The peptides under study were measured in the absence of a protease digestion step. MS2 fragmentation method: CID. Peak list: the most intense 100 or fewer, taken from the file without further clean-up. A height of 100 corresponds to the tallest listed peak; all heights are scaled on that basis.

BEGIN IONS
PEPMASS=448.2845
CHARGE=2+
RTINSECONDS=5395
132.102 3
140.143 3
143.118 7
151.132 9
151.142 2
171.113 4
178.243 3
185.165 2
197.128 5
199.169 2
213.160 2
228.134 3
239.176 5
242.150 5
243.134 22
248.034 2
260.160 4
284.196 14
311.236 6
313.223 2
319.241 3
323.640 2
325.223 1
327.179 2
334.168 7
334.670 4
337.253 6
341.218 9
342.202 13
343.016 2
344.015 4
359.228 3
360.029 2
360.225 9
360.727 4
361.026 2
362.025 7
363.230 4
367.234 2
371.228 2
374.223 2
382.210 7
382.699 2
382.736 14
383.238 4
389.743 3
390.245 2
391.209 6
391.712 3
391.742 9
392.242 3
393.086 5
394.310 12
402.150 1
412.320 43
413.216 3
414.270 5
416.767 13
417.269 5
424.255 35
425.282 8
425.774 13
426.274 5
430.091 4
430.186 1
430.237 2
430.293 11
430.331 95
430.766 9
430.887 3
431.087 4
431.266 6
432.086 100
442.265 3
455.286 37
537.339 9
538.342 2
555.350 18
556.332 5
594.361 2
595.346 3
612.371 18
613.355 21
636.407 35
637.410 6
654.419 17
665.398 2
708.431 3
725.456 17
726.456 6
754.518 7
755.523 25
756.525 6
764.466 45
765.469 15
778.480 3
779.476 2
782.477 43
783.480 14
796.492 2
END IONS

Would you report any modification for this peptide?
None.

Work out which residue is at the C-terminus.
Leucine or isoleucine, written L/I.

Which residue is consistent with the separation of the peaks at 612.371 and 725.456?
The observed gap, 113.085, agrees with the residue mass of leucine or isoleucine (L/I), 113.084.

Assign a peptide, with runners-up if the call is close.
- IGIGPVLNI | confident

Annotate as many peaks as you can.
ion	m/z
y1	132.10
y3	359.23
y5	555.35
y6	612.37
y7	725.46
y8	782.48
b2	171.11
b3	284.20
b4	341.22
b6	537.34
b8	764.47
y2-H2O	228.13
y3-NH3	342.20
y6-NH3	595.35
y7-NH3	708.43
a2	143.12
a4	313.22
int IGPV	367.23
int PVLN	424.26
b6 iso1	538.34
y7 iso1	726.46
b8 iso1	765.47
y8 iso1	783.48

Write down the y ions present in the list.
y1, y3, y5, y6, y7 and y8.

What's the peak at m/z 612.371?
The identity of the m/z 612.371 peak is y6: the last 6 residues (GPVLNI), charge 1+.